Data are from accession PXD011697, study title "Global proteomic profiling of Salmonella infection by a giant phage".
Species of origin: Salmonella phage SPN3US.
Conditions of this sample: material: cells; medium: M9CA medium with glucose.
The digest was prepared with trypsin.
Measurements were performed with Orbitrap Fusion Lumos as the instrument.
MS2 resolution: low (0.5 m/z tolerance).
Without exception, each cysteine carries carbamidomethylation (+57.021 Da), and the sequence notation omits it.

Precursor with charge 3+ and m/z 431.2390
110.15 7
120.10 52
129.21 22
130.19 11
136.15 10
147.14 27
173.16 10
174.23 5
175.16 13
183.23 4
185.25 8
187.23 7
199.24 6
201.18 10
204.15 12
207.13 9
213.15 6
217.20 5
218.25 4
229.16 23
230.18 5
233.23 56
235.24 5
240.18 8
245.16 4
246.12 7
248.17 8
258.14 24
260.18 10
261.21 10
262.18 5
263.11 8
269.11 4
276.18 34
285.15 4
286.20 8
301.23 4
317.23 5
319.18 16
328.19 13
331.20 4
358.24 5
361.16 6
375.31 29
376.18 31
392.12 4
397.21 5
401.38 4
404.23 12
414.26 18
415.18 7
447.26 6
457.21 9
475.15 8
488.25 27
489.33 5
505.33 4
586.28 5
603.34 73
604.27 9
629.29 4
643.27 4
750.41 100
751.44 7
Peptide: IDKGQFDSIIR [99%]
Calculated mass: 1290.6932 Da
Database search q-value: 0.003
Protein: Putative DNA-directed RNA polymerase beta subunit 5 (SPN3US_0241, G5DEY4)
Position in protein: 743-753
Observed mass: 1290.695 Da
Order not shown by the fragments: I1-D2, K3-G4
Peaks accounted for:
120.10 immonium F
175.16 y1
201.18 y3(2+) or a2
229.16 b2
376.18 y6(2+)
397.21 b4-NH3
401.38 y3
414.26 b4
415.18 b4 isotope
488.25 y4
489.33 y4 isotope
603.34 y5
604.27 y5 isotope
750.41 y6
751.44 y6 isotope